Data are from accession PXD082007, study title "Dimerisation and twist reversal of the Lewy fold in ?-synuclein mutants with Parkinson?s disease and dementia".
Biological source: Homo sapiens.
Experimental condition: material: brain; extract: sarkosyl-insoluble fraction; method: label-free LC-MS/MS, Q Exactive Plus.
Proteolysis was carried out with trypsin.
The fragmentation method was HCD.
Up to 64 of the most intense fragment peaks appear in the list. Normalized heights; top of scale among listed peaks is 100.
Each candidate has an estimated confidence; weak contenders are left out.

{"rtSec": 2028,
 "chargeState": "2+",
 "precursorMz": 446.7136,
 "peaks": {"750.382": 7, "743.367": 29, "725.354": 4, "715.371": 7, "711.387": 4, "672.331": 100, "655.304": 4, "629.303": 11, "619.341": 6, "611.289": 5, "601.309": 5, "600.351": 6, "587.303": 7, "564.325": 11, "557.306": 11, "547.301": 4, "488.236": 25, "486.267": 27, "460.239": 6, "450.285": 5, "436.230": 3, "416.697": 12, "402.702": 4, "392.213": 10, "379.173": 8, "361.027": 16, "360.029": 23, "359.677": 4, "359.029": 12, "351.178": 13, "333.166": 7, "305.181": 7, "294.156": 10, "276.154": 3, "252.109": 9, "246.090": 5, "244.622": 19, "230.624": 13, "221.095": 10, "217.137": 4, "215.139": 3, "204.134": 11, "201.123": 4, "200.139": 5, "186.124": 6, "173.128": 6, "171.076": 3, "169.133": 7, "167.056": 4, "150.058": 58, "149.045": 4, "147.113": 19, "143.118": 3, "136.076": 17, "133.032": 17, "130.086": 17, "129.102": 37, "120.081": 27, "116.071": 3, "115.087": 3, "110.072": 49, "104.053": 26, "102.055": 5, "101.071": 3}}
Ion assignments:
ion	m/z
y1	150.058
y2	221.095
b4	486.267
b5	557.306
b6	672.331
b7	743.367
b6-17	655.304
b7-18	725.354
a7	715.371
imm(M)	104.053
Peptide candidates:
- RLTDADAM: 0.95
PTMs: none | Calculated mass: 891.4120 Da | Error: +0.7 ppm | From protein: ATP synthase F(1) complex subunit alpha, mitochondrial (ATP5F1A, P25705) | Location: 262-269 | Termini: one end was not made by the enzyme | Residues whose order the peaks leave open: R1-D4